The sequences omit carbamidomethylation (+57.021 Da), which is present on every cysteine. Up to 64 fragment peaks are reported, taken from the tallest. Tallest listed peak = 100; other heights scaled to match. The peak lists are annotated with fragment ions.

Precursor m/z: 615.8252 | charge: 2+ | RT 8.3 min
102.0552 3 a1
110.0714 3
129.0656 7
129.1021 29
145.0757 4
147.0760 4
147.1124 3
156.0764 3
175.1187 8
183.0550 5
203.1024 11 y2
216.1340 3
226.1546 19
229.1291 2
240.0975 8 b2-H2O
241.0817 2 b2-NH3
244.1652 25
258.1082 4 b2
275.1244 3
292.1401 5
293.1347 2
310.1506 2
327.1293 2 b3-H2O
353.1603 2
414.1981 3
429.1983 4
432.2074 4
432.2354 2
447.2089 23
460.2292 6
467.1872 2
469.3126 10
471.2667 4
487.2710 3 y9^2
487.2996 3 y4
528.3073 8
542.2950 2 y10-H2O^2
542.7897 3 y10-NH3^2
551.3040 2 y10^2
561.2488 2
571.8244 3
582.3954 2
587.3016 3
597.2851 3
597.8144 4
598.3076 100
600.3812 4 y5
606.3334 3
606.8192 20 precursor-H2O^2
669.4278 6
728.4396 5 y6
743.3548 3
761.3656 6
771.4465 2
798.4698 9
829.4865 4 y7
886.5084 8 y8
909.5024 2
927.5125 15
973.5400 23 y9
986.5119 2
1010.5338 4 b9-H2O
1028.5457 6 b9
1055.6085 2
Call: EQSGTQIRKPS - 99%
Mods: none | Formula: C50H87N17O19 | Mass error: -0.5 ppm | Matched intensity: 24% | Taxon: Homo sapiens | Neutral mass: 1229.636 Da | Order taken from the database: R8-K9, P10-S11
Probable second peptide in the scan: SSKEESLPKPK, 2+, precursor 615.34. Ions: y1 147.1124, y2 244.1652, b4 432.2074, y4 469.3126, b5 561.2488, y5 582.3954, y6 669.4278, b7 761.3656, y7 798.4698, y8 927.5125, b9 986.5119, y9 1055.6085

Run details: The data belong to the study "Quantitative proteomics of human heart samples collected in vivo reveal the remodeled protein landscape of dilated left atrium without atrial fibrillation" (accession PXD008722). Sample species: Homo sapiens. Sample details: material: right atrium biopsy; clinical group: mitral valve regurgitation; fraction: 11. Proteins were proteolysed with trypsin. Instrument and fragmentation method: Q Exactive, HCD.